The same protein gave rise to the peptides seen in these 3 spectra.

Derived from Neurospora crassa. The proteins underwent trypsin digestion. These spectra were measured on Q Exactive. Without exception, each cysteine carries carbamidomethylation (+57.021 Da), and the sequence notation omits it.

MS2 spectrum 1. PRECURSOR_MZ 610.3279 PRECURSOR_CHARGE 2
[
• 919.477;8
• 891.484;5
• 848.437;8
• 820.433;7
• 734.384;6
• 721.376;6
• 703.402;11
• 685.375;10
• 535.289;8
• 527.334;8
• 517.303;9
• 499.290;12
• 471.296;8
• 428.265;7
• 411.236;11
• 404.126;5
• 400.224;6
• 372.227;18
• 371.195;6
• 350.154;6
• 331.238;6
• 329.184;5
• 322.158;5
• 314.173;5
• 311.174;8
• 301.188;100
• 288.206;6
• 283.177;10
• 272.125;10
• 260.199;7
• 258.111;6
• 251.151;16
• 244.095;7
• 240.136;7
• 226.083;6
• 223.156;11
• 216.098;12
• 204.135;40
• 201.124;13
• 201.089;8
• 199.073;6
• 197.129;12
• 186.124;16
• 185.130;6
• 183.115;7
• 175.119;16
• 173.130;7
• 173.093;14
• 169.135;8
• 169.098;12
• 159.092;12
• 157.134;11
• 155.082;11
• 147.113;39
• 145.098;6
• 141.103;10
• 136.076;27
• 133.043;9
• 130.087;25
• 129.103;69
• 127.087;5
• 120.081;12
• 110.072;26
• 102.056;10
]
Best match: KGE(+14.02)AVWYAPGK (prob. 85%)
Matched peaks: 127.09 internal-PG-CO, 129.10 y1-H2O, 130.09 y1-NH3, 136.08 Imm-Y, 147.11 y1, 155.08 internal-PG, 159.09 Imm-W, 169.10 b2-NH3, 173.09 internal-GE(+14.02)-CO, 186.12 b2, 201.09 internal-GE(+14.02), 204.14 y2, 272.13 internal-GE(+14.02)A, 283.18 y3-H2O, 301.19 y3, 311.17 b3-H2O, 314.17 internal-E(+14.02)AV, 322.16 internal-WY-CO, 329.18 b3, 350.15 internal-WY, 371.20 internal-GE(+14.02)AV, 372.23 y4, 400.22 b4, 471.30 a5, 499.29 b5, 535.29 y5, 685.38 b6, 721.38 y6, 820.43 y7, 848.44 b7, 891.48 y8, 919.48 b8

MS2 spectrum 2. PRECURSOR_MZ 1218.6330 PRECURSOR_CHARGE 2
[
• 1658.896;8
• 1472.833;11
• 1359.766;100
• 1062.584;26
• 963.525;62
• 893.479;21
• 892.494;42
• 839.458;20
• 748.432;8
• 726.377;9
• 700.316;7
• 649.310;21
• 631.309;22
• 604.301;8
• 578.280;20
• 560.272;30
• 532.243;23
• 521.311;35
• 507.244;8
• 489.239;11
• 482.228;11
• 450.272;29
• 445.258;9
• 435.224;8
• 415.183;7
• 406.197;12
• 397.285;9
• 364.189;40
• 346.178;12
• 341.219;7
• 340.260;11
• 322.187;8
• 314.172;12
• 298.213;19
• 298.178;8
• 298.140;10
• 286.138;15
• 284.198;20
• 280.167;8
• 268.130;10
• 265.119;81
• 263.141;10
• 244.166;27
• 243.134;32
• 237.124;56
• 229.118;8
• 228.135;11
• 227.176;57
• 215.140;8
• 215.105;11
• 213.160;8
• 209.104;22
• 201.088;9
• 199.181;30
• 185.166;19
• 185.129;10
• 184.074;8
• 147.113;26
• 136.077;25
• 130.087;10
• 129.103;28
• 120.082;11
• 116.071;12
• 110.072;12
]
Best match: TYVE(+14.02)AAEGELPSLVAGSNIAGFVK (prob. 90%)
Matched peaks: 120.08 Imm-F, 129.10 y1-H2O, 130.09 y1-NH3, 136.08 Imm-Y, 147.11 y1, 185.13 internal-IA, 185.17 internal-LV-CO, 201.09 internal-AE, 213.16 internal-LV, 215.14 internal-VE(+14.02)-CO, 228.14 internal-NI, 237.12 a2, 243.13 internal-VE(+14.02), 263.14 internal-YV, 265.12 b2, 268.13 internal-E(+14.02)AA-H2O, 280.17 internal-LPS-H2O, 284.20 internal-LVA, 286.14 internal-E(+14.02)AA, 298.18 internal-LPS, 314.17 internal-VE(+14.02)A, 341.22 internal-LVAG, 346.18 b3-H2O, 364.19 b3, 406.20 internal-YVE(+14.02), 415.18 internal-E(+14.02)AAE, 450.27 y4, 489.24 b4-H2O, 507.24 b4, 521.31 y5, 560.27 b5-H2O, 578.28 b5, 631.31 b6-H2O, 649.31 b6, 748.43 y7, 892.49 y9, 963.53 y10, 1062.58 y11, 1359.77 y14, 1472.83 y15, 1658.90 y17

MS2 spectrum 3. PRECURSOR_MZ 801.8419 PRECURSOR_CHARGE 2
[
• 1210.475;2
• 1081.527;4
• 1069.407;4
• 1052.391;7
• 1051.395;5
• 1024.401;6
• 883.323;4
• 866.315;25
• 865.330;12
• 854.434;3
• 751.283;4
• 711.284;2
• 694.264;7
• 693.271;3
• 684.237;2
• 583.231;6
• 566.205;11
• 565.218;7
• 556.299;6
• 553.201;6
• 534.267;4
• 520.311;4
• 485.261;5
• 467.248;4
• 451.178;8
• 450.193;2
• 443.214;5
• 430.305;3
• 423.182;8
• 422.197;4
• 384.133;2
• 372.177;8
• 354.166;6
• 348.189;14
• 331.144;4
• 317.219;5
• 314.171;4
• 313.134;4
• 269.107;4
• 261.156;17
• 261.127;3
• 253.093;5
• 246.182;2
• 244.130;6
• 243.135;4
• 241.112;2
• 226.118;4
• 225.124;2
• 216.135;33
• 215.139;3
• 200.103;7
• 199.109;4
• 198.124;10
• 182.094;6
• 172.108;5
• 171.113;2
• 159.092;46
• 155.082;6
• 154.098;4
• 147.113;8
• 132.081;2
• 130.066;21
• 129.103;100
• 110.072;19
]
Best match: QAMHDQGDWWSKN (prob. 99%)
Matched peaks: 110.07 Imm-H, 159.09 Imm-W, 172.11 a2, 182.09 b2-H2O, 198.12 internal-SK-H2O, 200.10 b2, 216.14 internal-SK, 241.11 internal-MH-CO, 244.13 y2-NH3, 253.09 internal-HD, 261.16 y2, 269.11 internal-MH, 313.13 b3-H2O, 331.14 b3, 348.19 y3, 384.13 internal-MHD, 450.19 b4-H2O, 451.18 b4-NH3, 534.27 y4, 565.22 b5-H2O, 566.21 b5-NH3, 583.23 b5, 693.27 b6-H2O, 694.26 b6-NH3, 711.28 b6, 751.28 b7-NH3, 865.33 b8-H2O, 866.32 b8-NH3, 883.32 b8, 1051.40 b9-H2O, 1052.39 b9-NH3, 1069.41 b9

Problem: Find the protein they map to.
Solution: NADP-specific glutamate dehydrogenase (gdh, P00369).

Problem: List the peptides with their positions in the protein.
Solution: KGEAVWYAPGK (357-367), TYVEAAEGELPSLVAGSNIAGFVK (416-439), QAMHDQGDWWSKN (442-454).

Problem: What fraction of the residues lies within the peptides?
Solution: Of the 454 residues in the protein, the peptides cover 48, or 11%.